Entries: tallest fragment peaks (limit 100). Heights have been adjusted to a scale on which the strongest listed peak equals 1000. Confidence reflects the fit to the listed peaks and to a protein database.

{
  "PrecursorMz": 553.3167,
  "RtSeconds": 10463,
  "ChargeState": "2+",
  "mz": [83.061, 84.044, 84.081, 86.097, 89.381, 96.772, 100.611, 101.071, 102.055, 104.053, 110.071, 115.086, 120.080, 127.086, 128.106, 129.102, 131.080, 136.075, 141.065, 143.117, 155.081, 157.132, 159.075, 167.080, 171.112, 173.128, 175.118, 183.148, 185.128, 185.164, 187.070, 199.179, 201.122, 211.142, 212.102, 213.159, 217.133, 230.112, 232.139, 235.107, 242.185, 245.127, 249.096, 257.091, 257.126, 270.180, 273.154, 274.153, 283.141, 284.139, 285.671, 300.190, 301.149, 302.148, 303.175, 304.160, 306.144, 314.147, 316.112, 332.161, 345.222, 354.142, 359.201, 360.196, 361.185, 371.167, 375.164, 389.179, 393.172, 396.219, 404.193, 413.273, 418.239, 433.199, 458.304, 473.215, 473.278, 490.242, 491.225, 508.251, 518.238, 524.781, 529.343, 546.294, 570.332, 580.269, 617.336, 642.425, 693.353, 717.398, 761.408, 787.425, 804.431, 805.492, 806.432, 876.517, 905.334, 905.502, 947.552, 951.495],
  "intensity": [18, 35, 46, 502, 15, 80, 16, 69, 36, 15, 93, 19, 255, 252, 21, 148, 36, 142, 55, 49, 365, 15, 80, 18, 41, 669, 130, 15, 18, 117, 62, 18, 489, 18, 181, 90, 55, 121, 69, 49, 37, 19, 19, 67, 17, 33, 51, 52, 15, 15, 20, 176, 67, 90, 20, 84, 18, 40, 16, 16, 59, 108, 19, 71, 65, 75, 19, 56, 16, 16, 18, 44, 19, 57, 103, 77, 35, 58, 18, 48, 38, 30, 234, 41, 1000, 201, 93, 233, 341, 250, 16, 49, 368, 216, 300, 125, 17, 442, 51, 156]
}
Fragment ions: 175.118 is y1 +R, 232.139 is y2 +G, 345.222 is y3 +L, 458.304 is y4 +L, 529.343 is y5 +A, 642.425 is y6 +L, 805.492 is y7 +Y, 876.517 is y8 +A, 947.552 is y9 +A, 159.075 is b2 +AS, 230.112 is b3 +A, 301.149 is b4 +A, 761.408 is b8, 141.065 is b2-H2O, 212.102 is b3-H2O, 283.141 is b4-H2O, 131.080 is a2, 273.154 is a4, 306.144 is internal-AAY, 393.172 is internal-SAAY, 86.097 is immonium L/I, 136.075 is immonium Y
Putative peptide: ASAAYLALLGR [fairly confident, 90%]
Mass error: -9.3 ppm | Matched intensity: 24% | Termini: one end was not made by the enzyme | Order not fixed by the main ion series: A1-S2

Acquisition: Digestion protease: trypsin. The instrument was Q Exactive, and the fragmentation method was HCD.